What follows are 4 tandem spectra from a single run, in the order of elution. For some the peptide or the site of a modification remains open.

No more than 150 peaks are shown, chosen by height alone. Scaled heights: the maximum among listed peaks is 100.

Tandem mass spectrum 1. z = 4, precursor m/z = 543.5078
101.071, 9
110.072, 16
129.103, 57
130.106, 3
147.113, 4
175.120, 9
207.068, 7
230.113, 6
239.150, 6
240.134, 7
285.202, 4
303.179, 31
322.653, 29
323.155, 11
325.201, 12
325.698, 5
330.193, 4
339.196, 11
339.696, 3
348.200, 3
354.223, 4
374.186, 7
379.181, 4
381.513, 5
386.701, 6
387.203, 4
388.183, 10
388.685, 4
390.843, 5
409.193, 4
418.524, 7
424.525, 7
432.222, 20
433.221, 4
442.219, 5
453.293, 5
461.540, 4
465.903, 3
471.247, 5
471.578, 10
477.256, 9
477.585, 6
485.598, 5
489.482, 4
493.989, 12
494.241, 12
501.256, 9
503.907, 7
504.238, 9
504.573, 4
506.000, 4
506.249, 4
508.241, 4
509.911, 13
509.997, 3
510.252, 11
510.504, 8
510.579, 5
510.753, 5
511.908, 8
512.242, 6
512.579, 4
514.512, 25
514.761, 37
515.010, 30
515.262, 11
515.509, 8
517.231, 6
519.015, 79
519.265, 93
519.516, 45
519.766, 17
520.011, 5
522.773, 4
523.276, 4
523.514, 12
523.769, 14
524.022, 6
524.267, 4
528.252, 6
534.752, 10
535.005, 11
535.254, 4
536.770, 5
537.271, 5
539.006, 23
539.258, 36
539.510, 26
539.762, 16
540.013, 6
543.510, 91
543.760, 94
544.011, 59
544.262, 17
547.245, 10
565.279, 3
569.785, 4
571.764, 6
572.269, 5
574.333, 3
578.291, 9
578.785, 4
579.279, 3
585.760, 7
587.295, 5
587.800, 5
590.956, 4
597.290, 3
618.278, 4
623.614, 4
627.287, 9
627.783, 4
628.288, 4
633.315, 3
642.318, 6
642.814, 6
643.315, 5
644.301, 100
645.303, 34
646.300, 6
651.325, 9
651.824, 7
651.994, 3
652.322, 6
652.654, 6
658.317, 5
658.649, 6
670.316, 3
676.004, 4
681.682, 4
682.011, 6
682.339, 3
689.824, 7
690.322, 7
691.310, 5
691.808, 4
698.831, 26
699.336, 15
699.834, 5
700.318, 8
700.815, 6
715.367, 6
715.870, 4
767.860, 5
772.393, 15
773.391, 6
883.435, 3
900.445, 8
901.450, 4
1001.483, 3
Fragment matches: 175.120 y1 +R, 303.179 y2 +Q, 432.222 y3 +E, 547.245 y4 +D, 644.301 y5 +P, 322.653 y5(2+), 772.393 y6 +K, 386.701 y6(2+), 900.445 y7 +Q, 1001.483 y8 +T, 501.256 y8(2+), 569.785 y9(2+) +H, 670.316 y11(2+) +SN, 698.831 y12(2+) +G, 511.908 y13(3+) +H, 285.202 b2 +KR, 388.183 b6(2+), 517.231 b9(2+) +GSN, 585.760 b10(2+) +H, 390.843 b10(3+), 424.525 b11(3+) +T, 700.318 b12(2+) +Q, 509.911 b13(3+) +K, 623.614 b16(3+) +PDE, 883.435 y7-NH3, 442.219 y7-NH3(2+), 618.278 y10-NH3(2+), 689.824 y12-H2O(2+), 354.223 b3-H3PO4, 453.293 b4-H3PO4, 339.196 b6-H3PO4(2+), 379.181 b6-H2O(2+), 536.770 b10-H3PO4(2+), 587.295 b11-H3PO4(2+), 627.287 b11-H2O(2+), 651.325 b12-H3PO4(2+), 691.310 b12-H2O(2+), 715.367 b13-H3PO4(2+), 519.015 precursor-H3PO4(4+), 539.006 precursor-H2O(4+), 539.258 precursor-NH3(4+), 543.510 precursor(4+), 230.113 int. TQ, 101.071 immonium Q, 110.072 immonium H, 323.155 y5(2+) 13C, 339.696 b6-H3PO4(2+) 13C, 387.203 y6(2+) 13C, 388.685 b6(2+) 13C, 433.221 y3 13C, 512.242 y13(3+) 13C, 512.579 y13(3+) 13C2, 519.265 precursor-H3PO4(4+) 13C, 519.516 precursor-H3PO4(4+) 13C2, 519.766 precursor-H3PO4(4+) 13C3, 537.271 b10-H3PO4(2+) 13C, 539.510 precursor-NH3(4+) 13C, 539.762 precursor-NH3(4+) 13C2, 540.013 precursor-NH3(4+) 13C3, 543.760 precursor(4+) 13C, 544.011 precursor(4+) 13C2, 544.262 precursor(4+) 13C3, 587.800 b11-H3PO4(2+) 13C, 627.783 b11-H2O(2+) 13C, 628.288 b11-H2O(2+) 13C2, 645.303 y5 13C, 651.824 b12-H3PO4(2+) 13C, 652.322 b12-H3PO4(2+) 13C2, 690.322 y12-H2O(2+) 13C, 691.808 b12-H2O(2+) 13C, 699.336 y12(2+) 13C, 699.834 y12(2+) 13C2, 700.815 b12(2+) 13C, 715.870 b13-H3PO4(2+) 13C, 773.391 y6 13C, 901.450 y7 13C
Possible peptides:
#1 KRS[+79.9663]VSHGSNHTQKPDEQR (confidence 85%)
#2 KRSVS[+79.9663]HGSNHTQKPDEQR (confidence 10%)
The peaks do not settle the modification site.
Modifications: phosphorylation on S3 | Explained intensity: 68% | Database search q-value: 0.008 | Precursor neutral mass: 2170.002 Da

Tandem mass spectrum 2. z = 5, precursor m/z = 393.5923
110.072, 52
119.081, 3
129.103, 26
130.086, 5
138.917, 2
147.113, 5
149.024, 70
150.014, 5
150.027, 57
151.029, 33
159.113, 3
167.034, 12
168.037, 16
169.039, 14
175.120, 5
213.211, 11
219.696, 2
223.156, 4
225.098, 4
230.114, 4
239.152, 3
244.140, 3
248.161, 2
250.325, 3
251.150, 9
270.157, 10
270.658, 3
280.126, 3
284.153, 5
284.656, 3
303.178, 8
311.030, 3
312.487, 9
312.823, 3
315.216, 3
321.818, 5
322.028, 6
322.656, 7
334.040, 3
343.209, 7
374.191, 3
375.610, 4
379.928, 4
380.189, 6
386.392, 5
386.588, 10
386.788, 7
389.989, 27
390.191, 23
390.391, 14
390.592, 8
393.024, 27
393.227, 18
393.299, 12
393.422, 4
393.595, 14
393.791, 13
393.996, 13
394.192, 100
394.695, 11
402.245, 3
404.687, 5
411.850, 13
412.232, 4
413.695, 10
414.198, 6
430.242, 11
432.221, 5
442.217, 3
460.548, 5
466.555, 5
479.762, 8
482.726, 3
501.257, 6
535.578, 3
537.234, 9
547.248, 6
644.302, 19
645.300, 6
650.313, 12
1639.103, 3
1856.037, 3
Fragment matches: 175.120 y1 +R, 303.178 y2 +Q, 432.221 y3 +E, 547.248 y4 +D, 644.302 y5 +P, 322.656 y5(2+), 501.257 y8(2+) +TQK, 380.189 y9(3+) +H, 466.555 y12(3+) +GSN[+0.9840], 244.140 b2 +RS, 343.209 b3 +V, 430.242 b4 +S, 284.153 b5(2+) +H, 413.695 b8(2+) +GSN[+0.9840], 321.818 b9(3+) +H, 442.217 y7-NH3(2+), 412.232 b4-H2O, 404.687 b8-H2O(2+), 315.216 a3, 402.245 a4, 389.989 precursor-H2O(5+), 390.191 precursor-NH3(5+), 393.595 precursor(5+), 225.098 int. SH, 230.114 int. TQ, 110.072 immonium H, 284.656 b5(2+) 13C, 390.391 precursor-NH3(5+) 13C, 390.592 precursor-NH3(5+) 13C2, 414.198 b8(2+) 13C, 645.300 y5 13C
Possible peptides:
#1 RSVSHGSN[+0.9840]HTQKPDEQR (confidence 95%)
Modifications: deamidation on N8 | Explained intensity: 32% | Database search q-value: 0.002 | Precursor neutral mass: 1962.925 Da

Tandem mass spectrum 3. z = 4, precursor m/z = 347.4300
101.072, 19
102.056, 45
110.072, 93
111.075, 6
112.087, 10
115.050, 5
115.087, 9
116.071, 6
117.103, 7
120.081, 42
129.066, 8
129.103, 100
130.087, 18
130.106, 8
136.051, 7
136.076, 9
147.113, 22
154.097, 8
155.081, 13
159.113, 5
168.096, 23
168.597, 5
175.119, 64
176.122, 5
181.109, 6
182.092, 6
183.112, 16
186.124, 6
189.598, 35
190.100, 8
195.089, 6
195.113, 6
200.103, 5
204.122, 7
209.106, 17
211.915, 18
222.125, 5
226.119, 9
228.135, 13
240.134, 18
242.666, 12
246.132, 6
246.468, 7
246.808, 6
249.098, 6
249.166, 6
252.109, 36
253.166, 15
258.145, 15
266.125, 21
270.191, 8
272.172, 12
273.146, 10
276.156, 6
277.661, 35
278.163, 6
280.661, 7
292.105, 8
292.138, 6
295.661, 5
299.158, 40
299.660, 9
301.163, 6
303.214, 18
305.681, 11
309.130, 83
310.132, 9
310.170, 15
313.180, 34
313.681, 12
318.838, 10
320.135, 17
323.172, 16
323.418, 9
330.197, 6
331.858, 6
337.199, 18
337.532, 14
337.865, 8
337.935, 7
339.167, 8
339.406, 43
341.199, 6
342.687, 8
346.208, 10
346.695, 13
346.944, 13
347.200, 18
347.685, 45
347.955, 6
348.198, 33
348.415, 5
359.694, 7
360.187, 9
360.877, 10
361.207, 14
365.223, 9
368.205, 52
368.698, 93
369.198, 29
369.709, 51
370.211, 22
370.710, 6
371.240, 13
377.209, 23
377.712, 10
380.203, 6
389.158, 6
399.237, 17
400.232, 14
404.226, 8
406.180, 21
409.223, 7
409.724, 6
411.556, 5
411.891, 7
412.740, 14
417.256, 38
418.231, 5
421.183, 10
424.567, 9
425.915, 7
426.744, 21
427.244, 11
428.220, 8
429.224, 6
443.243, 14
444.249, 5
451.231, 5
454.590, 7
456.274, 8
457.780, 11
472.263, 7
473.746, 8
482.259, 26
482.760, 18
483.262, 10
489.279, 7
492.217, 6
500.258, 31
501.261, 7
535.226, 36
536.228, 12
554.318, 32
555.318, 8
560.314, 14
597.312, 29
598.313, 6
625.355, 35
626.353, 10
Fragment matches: 175.119 y1 +R, 303.214 y2 +K, 417.256 y3 +N, 554.318 y4 +H, 277.661 y4(2+), 625.355 y5 +A, 313.180 y5(2+), 377.209 y6(2+) +Q, 426.744 y7(2+) +V, 115.050 b1 +[+43.0058]-A, 252.109 b2 +H, 309.130 b3 +G, 406.180 b4 +P, 535.226 b5 +E, 400.232 y3-NH3, 368.698 y6-NH3(2+), 418.231 y7-NH3(2+), 482.259 y8-H2O(2+), 292.138 int. HGP, 380.203 int. HNK, 421.183 int. HGPE, 101.072 immonium Q, 102.056 immonium E, 110.072 immonium H, 112.087 immonium R-NH3, 111.075 immonium H 13C, 176.122 y1 13C, 278.163 y4(2+) 13C, 310.132 b3 13C, 313.681 y5(2+) 13C, 369.198 y6-NH3(2+) 13C, 377.712 y6(2+) 13C, 427.244 y7(2+) 13C, 482.760 y8-H2O(2+) 13C, 483.262 y8-H2O(2+) 13C2, 536.228 b5 13C, 555.318 y4 13C, 626.353 y5 13C
Possible peptides:
#1 [+43.0058]-AHGPEVQAHNKR (confidence 65%)
Precursor neutral mass: 1385.691 Da

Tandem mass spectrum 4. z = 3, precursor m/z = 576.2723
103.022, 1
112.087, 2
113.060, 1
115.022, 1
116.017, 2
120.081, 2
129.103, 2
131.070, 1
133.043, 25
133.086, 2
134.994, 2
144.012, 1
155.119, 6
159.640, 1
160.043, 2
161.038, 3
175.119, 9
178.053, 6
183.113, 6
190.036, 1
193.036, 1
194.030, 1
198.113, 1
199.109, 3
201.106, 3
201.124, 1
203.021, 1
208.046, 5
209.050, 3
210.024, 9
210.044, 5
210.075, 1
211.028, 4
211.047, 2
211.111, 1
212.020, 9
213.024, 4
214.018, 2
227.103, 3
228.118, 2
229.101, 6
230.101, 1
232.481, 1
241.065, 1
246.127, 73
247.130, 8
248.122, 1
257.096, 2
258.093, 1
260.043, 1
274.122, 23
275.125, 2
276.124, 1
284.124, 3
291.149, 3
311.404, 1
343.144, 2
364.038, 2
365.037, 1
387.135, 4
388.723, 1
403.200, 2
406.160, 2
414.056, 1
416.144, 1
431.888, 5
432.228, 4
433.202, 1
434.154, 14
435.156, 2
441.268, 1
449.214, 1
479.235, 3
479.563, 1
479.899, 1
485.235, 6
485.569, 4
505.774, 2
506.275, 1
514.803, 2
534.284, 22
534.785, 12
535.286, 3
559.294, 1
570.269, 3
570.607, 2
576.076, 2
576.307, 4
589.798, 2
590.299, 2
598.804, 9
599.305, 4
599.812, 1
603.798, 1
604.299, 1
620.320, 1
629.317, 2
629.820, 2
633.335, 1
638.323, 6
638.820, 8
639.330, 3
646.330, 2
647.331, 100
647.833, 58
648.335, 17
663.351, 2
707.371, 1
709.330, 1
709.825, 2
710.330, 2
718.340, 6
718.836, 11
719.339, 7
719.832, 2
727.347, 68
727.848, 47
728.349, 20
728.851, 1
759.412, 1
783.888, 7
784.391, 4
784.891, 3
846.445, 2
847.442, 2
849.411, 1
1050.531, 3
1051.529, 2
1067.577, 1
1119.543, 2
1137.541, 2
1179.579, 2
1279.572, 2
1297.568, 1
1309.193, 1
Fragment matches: 175.119 y1 +R, 663.351 y6, 388.723 y7(2+) +L, 505.774 y9(2+) +FS, 534.284 y10(2+) +G, 598.804 y11(2+) +E, 647.331 y12(2+) +P, 431.888 y12(3+), 727.347 y13(2+) +C[+57.0215], 485.235 y13(3+), 783.888 y14(2+) +L, 274.122 b2 +C[+57.0215]L, 434.154 b3 +C[+57.0215], 559.294 y5-NH3, 646.330 y6-NH3, 759.412 y7-NH3, 846.445 y8-NH3, 1050.531 y10-NH3, 1179.579 y11-NH3, 589.798 y11-H2O(2+), 638.323 y12-H2O(2+), 638.820 y12-NH3(2+), 718.340 y13-H2O(2+), 718.836 y13-NH3(2+), 416.144 b3-H2O, 133.043 a1, 246.127 a2, 406.160 a3, 570.269 precursor-H2O(3+), 183.113 int. SL-H2O, 199.109 int. PE-CO, 201.124 int. SL, 227.103 int. PE, 258.093 int. C[+57.0215]P, 284.124 int. PEG, 387.135 int. C[+57.0215]PE, 112.087 immonium R-NH3, 120.081 immonium F, 247.130 a2 13C, 275.125 b2 13C, 435.156 b3 13C, 485.569 y13(3+) 13C, 506.275 y9(2+) 13C, 534.785 y10(2+) 13C, 535.286 y10(2+) 13C2, 570.607 precursor-H2O(3+) 13C, 590.299 y11-H2O(2+) 13C, 599.305 y11(2+) 13C, 599.812 y11(2+) 13C2, 647.833 y12(2+) 13C, 648.335 y12(2+) 13C2, 719.339 y13-NH3(2+) 13C, 727.848 y13(2+) 13C, 728.349 y13(2+) 13C2, 728.851 y13(2+) 13C3, 784.391 y14(2+) 13C, 784.891 y14(2+) 13C2, 847.442 y8-NH3 13C, 1051.529 y10-NH3 13C
Possible peptides:
#1 C[+57.0215]LC[+57.0215]PEGFSLSSSGR[+14.0157]R (confidence 85%)
Modifications: carbamidomethylation on C1, carbamidomethylation on C3 and methylation on R14 | Explained intensity: 80% | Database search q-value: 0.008 | Precursor neutral mass: 1725.795 Da

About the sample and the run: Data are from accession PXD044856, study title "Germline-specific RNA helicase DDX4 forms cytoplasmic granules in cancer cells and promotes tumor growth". Species sampled: Homo sapiens. The study examines the germline-specific RNA helicase DDX4, which forms cytoplasmic ribonucleoprotein granules in tumors, and identifies its interacting proteins. DDX4 was immunoprecipitated in duplicate and compared with a control IgG immunoprecipitation, followed by LC-MS/MS. The digesting enzyme was trypsin. Acquired on LTQ Orbitrap Elite with HCD.